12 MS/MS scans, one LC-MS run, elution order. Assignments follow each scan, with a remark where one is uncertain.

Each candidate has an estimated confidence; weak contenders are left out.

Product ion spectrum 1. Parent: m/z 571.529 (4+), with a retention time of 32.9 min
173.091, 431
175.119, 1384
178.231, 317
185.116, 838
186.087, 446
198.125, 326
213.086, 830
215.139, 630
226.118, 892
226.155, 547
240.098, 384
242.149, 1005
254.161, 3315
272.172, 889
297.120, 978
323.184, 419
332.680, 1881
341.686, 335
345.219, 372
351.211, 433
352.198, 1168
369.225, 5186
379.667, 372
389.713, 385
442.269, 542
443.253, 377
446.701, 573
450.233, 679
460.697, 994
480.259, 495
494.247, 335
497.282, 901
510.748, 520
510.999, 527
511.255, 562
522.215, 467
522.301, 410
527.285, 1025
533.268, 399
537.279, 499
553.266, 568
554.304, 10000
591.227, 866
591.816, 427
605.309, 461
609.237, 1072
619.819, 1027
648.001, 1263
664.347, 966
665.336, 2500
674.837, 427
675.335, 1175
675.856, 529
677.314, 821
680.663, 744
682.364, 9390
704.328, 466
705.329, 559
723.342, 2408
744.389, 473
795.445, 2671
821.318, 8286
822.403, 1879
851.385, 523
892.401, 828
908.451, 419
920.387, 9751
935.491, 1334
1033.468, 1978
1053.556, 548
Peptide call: no peptide assigned

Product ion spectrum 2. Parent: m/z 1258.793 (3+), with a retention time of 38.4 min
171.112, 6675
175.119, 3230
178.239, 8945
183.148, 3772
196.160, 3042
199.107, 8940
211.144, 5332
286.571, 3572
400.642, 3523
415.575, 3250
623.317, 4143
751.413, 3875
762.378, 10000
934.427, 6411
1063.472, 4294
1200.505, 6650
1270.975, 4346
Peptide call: TPT[Phospho]PLMANDS[Phospho]TETS[Phospho]EAGEEEEDHEGDSENKER
Est. probability: 10%
Close rivals: TPT[Phospho]PLMANDS[Phospho]T[Phospho]ETSEAGEEEEDHEGDSENKER (prob. 10%); TPT[Phospho]PLMANDS[Phospho]TET[Phospho]SEAGEEEEDHEGDSENKER (prob. 5%); TPT[Phospho]PLMANDST[Phospho]ETS[Phospho]EAGEEEEDHEGDSENKER (prob. 5%)
Too few site-determining ions to place the modification firmly.
Matched peaks, taking the likeliest candidate:
y1 175.119
y6 762.378
y8 934.427
y9 1063.472
y10 1200.505
b2 199.107
b6-98 623.317
a2 171.112
int(PL-28) 183.148
int(PL) 211.144

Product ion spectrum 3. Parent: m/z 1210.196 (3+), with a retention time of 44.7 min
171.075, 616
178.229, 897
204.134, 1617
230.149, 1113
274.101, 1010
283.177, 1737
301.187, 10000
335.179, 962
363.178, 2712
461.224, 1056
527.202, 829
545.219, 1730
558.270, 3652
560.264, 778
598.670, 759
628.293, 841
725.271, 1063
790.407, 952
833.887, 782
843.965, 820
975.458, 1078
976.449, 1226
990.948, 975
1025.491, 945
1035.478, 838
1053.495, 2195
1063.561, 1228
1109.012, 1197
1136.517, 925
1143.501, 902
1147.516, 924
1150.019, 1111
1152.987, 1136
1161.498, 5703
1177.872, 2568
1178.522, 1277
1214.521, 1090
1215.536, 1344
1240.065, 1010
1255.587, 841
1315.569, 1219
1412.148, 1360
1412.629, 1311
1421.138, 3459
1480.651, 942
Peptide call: GDTSTTKPGAHPTLDANGDALGHTAC[Carbamidomethyl]LQDS[Phospho]PC[Carbamidomethyl]PGK selected as M+1
Est. probability: 90%
Monoisotopic mass: 3626.5767 Da
Matched peaks:
y2 204.134
y3 301.187
y5 558.270
y6 725.271
b3 274.101
b11 1053.495
y3-18 283.177
y10-98 1143.501
y11-98 1214.521
y12-98 1315.569
b6-18 545.219
b11-18 1035.478
int(PGAH) 363.178

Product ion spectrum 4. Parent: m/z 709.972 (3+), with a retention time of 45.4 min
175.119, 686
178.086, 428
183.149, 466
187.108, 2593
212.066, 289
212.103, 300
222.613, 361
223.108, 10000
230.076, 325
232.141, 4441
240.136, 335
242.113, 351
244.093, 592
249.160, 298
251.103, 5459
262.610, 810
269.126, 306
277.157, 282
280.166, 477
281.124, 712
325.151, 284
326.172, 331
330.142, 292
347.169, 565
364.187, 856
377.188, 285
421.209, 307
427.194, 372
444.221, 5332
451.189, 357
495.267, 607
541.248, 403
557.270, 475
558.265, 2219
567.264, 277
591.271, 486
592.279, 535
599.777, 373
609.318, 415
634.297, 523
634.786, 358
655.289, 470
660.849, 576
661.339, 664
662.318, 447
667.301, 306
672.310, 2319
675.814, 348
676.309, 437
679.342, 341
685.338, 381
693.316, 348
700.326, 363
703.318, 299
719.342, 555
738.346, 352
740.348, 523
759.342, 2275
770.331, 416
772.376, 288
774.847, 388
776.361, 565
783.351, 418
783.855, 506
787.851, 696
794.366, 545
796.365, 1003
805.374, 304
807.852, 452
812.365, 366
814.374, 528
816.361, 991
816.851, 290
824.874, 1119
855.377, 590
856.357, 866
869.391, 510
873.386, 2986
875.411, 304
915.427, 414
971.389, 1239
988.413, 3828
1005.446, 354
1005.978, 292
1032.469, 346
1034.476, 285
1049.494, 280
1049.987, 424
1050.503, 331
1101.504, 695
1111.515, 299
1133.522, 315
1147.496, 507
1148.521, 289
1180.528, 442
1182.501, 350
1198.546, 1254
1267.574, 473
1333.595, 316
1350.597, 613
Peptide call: SYLGPGSTSPLDNS[Phospho]NNPN[Deamidated]GR
Est. probability: 45%
Matched peaks:
y1 175.119
y2 232.141
y3 347.169
y4 444.221
y4^2 222.613
y5 558.265
y6 672.310
b2 251.103
b3 364.187
b4 421.209
b7 662.318
y3-17 330.142
y4-17 427.194
y8-98 855.377
y11-98 1180.528
y12-98 1267.574
b6-18 557.270
a2 223.108
int(NP) 212.103
int(DN) 230.076
int(PGS) 242.113
int(YL-28) 249.160
int(YL) 277.157
int(PLD) 326.172

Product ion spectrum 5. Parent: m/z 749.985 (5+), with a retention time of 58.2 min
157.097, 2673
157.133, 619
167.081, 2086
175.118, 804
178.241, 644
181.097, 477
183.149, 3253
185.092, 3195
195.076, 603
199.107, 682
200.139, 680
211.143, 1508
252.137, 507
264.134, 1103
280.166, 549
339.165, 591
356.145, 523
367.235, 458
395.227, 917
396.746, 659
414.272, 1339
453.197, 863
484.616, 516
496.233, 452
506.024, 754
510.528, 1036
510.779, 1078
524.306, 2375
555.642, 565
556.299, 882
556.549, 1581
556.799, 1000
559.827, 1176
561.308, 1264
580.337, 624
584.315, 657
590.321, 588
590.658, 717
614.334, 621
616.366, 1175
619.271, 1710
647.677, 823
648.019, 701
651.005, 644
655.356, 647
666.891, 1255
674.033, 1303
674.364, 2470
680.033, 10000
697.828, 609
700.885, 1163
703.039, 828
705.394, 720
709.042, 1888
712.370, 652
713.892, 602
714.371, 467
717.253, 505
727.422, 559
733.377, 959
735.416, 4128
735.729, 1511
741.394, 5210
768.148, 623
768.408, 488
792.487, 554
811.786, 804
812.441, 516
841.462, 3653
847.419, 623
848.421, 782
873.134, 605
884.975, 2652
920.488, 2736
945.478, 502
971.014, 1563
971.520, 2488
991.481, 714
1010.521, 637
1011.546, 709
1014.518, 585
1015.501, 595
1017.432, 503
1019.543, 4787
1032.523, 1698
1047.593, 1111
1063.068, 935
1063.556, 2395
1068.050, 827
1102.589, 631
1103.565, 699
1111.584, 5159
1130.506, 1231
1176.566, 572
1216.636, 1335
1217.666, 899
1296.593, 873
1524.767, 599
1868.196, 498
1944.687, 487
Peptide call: IAKTPSPPEEPSPLPSPT[Phospho]ASPN[Deamidated]HTLAPASPAPVRPR
Est. probability: 85%
Monoisotopic mass: 3744.8876 Da
Matched peaks:
y1 175.118
y7 792.487
y7^2 396.746
y10 1047.593
y10^2 524.306
y11^2 559.827
y12^2 616.366
y13^2 666.891
y14^2 735.416
y16^2 841.462
y16^3 561.308
y17^2 884.975
y17^3 590.321
y18^2 920.488
b4 414.272
y20-98^2 1010.521
y22-98^2 1102.589
b6-18 580.337
b10-18 1032.523
b12-18 1216.636
b14-18^2 713.892
b14-17^2 714.371
b15-17 1524.767
b22-17^2 1130.506
a2 157.133
int(PEE) 356.145
int(PSPL) 395.227
int(PPEE) 453.197
y17^3 isotope 590.658

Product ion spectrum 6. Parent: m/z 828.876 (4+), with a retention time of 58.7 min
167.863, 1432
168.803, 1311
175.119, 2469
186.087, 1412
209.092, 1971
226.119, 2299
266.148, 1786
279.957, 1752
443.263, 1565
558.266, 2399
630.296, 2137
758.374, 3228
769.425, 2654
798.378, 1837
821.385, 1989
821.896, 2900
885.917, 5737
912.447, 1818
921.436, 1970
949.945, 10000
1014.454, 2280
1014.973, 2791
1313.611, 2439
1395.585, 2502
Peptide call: NKPS[Phospho]VLEDSSFEGAEGDRPEVTESINPGDR selected as M+1
Est. probability: 45%
Close rivals: NKPSVLEDS[Phospho]SFEGAEGDRPEVTESINPGDR selected as M+1 (prob. 25%); NKPSVLEDSS[Phospho]FEGAEGDRPEVTESINPGDR selected as M+1 (prob. 20%)
Too few site-determining ions to place the modification firmly.
Matched peaks, taking the likeliest candidate:
y1 175.119
y5 558.266
y7 758.374
y12 1313.611
y15^2 821.385
y16^2 885.917
y17^2 921.436
y18^2 949.945
y19^2 1014.454
y17-18^2 912.447
b2-17 226.119
b12-18 1395.585

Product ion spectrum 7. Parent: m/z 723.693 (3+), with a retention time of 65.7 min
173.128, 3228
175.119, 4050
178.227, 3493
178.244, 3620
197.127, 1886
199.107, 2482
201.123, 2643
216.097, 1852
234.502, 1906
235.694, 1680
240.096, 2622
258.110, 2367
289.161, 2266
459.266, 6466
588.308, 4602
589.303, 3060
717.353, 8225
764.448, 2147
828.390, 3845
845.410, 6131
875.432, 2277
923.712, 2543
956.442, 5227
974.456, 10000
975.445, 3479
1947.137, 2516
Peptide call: SKLKS[Phospho]IEQSIEQEEGLNR selected as M+1
Est. probability: 40%
Close rivals: SKLKSIEQS[Phospho]IEQEEGLNR selected as M+1 (prob. 25%); S[Phospho]KLKSIEQSIEQEEGLNR selected as M+1 (prob. 20%)
Too few site-determining ions to place the modification firmly.
Matched peaks, taking the likeliest candidate:
y1 175.119
y2 289.161
y4 459.266
y5 588.308
y6 717.353
y7 845.410
y8 974.456
y7-17 828.390
y8-18 956.442
b2-17 199.107
b10-17^2 589.303
int(SI-28) 173.128
int(SI) 201.123
int(QS) 216.097
int(EQ-18) 240.096
int(EQ) 258.110

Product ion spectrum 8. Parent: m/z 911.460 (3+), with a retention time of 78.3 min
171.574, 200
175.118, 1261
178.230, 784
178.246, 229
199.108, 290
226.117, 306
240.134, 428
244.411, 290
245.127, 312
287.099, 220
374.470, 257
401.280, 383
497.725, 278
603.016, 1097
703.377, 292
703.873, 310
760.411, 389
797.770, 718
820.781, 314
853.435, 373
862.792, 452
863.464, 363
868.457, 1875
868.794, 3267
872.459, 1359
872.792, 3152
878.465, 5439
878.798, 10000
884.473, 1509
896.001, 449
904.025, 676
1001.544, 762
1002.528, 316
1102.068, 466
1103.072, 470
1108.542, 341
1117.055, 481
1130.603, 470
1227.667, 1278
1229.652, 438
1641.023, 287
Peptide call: S[Phospho]SSLGNSPDRGPLRPFVPEQELLR selected as M+1
Est. probability: 35%
Close rivals: SSSLGNS[Phospho]PDRGPLRPFVPEQELLR selected as M+1 (prob. 20%); SS[Phospho]SLGNSPDRGPLRPFVPEQELLR selected as M+1 (prob. 15%); SSS[Phospho]LGNSPDRGPLRPFVPEQELLR selected as M+1 (prob. 15%)
Too few site-determining ions to place the modification firmly.
Matched peaks, taking the likeliest candidate:
y1 175.118
y3 401.280
y7 884.473
y9 1130.603
y10 1227.667
y15^2 904.025
y17-17^2 1001.544
y19-17^2 1102.068
b14-98^2 703.873
b21-98^2 1117.055
precursor-98^3 878.465
precursor-98^3 isotope 878.798

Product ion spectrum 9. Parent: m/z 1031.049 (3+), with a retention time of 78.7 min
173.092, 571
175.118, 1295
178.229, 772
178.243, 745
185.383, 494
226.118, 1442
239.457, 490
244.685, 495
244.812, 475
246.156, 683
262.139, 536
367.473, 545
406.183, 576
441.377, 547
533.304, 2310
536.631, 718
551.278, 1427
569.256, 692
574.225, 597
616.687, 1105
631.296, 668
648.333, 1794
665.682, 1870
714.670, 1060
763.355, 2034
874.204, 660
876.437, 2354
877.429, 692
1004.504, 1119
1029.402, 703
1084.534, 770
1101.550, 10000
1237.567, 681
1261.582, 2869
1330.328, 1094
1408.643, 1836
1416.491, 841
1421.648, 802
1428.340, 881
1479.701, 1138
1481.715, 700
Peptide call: ATDS[Phospho]HS[Phospho]DS[Phospho]EEELAAFC[Carbamidomethyl]PQLDDSTVAR
Est. probability: 80%
Close rivals: AT[Phospho]DS[Phospho]HSDS[Phospho]EEELAAFC[Carbamidomethyl]PQLDDSTVAR (prob. 10%); AT[Phospho]DSHS[Phospho]DS[Phospho]EEELAAFC[Carbamidomethyl]PQLDDSTVAR (prob. 5%)
Too few site-determining ions to place the modification firmly.
Matched peaks, taking the likeliest candidate:
y1 175.118
y2 246.156
y5 533.304
y6 648.333
y7 763.355
y8 876.437
y9 1004.504
y10 1101.550
y10^2 551.278
y11 1261.582
y11^2 631.296
y12 1408.643
y13 1479.701
b2 173.092
b7 874.204
b11 1428.340
b11^2 714.670
y10-17 1084.534
b9-98^2 536.631
b11-98 1330.328
b11-98^2 665.682
int(PQ) 226.118
int(PQLDD) 569.256

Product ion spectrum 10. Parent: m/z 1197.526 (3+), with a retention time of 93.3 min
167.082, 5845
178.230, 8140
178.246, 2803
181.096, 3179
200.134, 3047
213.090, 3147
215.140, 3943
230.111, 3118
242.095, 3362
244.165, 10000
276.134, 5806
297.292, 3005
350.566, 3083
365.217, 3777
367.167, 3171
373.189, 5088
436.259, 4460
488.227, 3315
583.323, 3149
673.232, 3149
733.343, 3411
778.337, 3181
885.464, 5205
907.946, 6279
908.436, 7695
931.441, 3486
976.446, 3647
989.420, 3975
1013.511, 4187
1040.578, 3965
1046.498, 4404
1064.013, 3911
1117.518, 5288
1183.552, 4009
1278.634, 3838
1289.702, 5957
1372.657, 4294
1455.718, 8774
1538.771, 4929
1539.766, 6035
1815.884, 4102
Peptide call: AGFQTEDFSLYAC[Carbamidomethyl]AS[Phospho]PKT[Phospho]PIQAGGYGEFAAFK selected as M+1
Est. probability: 60%
Close rivals: AGFQTEDFS[Phospho]LYAC[Carbamidomethyl]ASPKT[Phospho]PIQAGGYGEFAAFK selected as M+1 (prob. 15%); AGFQTEDFSLY[Phospho]AC[Carbamidomethyl]ASPKT[Phospho]PIQAGGYGEFAAFK selected as M+1 (prob. 5%)
Too few site-determining ions to place the modification firmly.
Matched peaks, taking the likeliest candidate:
y3 365.217
y4 436.259
y5 583.323
y10 1046.498
y11 1117.518
y14 1455.718
y17^2 931.441
b3 276.134
y15-98 1538.771
y15-98 isotope 1539.766

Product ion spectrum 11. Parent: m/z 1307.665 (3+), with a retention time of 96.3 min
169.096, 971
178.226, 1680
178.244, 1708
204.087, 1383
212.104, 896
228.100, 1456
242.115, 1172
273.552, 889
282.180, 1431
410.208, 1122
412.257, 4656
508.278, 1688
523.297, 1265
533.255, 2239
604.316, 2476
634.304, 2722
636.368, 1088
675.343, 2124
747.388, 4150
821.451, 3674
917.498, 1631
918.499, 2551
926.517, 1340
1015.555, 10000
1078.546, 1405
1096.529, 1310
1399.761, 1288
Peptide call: TASLPAIPNPFPELTGAAPGS[Phospho]PPSVAPSSLPPPPSQPPAK selected as M+1
Est. probability: 25%
Close rivals: TAS[Phospho]LPAIPNPFPELTGAAPGSPPSVAPSSLPPPPSQPPAK selected as M+1 (prob. 15%); TASLPAIPNPFPELTGAAPGSPPS[Phospho]VAPSSLPPPPSQPPAK selected as M+1 (prob. 5%); T[Phospho]ASLPAIPNPFPELTGAAPGSPPSVAPSSLPPPPSQPPAK selected as M+1 (prob. 5%)
Too few site-determining ions to place the modification firmly.
Matched peaks, taking the likeliest candidate:
y4 412.257
y8 821.451
y9 918.499
y10 1015.555
y10^2 508.278
y14 1399.761
y19-17^2 917.498
b3-18 242.115
b6-18 523.297
b7-18 636.368
int(PA) 169.096
int(PN) 212.104
int(LPA) 282.180

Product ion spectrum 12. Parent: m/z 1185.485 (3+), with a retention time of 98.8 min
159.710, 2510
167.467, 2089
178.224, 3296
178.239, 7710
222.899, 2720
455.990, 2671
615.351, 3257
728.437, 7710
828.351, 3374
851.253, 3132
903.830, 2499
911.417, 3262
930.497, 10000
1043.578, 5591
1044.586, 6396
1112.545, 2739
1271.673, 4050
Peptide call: no peptide assigned

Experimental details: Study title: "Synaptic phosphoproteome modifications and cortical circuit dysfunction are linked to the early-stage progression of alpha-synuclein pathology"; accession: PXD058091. Sample source (organism): Mus musculus. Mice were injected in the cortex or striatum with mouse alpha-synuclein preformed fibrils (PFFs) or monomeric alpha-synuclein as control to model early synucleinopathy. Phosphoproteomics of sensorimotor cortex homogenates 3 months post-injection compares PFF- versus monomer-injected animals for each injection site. Sample conditions: strain: C57; material: sensorimotor cortex homogenate; treatment: alpha-synuclein preformed fibrils; time: 3 months post-injection; extract: phosphopeptide enrichment (PolyMAC). Cleaved with trypsin. Fragmentation was carried out by HCD, with Orbitrap Fusion Lumos as the instrument.